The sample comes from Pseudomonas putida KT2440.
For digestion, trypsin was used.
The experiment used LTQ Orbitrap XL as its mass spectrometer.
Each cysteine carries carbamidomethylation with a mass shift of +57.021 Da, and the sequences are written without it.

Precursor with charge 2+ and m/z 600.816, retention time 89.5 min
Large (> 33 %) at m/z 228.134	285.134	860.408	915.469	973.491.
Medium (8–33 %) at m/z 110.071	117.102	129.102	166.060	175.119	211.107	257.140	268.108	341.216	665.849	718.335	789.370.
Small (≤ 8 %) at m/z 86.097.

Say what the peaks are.
y1 +R	175.119
y6	718.335
y7 +A	789.370
y8 +A	860.408
y9 +L	973.491
b2 +VQ	228.134
b3 +L	341.216
b2-17	211.107
immonium L/I	86.097

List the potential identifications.
VQLAAGIDEER
Confidence: strong

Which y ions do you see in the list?
y1, y6, y7, y8 and y9.

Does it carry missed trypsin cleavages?
There are none.